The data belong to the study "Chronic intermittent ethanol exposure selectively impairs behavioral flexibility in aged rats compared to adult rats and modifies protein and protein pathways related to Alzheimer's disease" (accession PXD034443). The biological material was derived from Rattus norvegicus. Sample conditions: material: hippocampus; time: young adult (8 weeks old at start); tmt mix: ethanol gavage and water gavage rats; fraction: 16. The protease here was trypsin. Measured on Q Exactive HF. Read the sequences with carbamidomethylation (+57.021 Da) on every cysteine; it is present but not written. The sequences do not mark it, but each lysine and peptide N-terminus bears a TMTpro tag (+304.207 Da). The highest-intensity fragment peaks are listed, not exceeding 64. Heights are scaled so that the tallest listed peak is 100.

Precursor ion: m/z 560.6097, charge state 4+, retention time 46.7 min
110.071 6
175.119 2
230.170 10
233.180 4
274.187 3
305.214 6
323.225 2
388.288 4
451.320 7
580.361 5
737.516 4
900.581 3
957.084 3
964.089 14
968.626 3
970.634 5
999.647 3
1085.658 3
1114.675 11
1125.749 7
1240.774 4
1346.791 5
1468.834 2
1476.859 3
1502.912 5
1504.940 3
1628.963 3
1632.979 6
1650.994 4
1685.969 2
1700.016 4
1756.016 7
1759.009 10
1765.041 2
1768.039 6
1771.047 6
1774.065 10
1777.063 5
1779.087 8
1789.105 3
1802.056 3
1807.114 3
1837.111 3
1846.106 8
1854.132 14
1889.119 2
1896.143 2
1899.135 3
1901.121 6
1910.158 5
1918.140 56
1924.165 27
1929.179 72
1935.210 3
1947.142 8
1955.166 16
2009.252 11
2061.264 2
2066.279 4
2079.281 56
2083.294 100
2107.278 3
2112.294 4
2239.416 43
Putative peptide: KYVDKLEK (very likely, 90%)
Modified residues: only the fixed ones; Molecular formula: C79[13C]28H179N15[15N]8O26; Mass error: +0.1 ppm; Explained intensity: 15%; Order taken from the database: K5-L6
Matched peaks: {"precursor": 2239.416, "b4": 1114.675, "y4": 1125.749, "y1": 451.320, "cleaved tag": 305.214, "y7": 1502.912, "y2": 580.361, "b1": 737.516, "y5": 1240.774, "b2": 900.581, "b7": 1789.105, "b3": 999.647}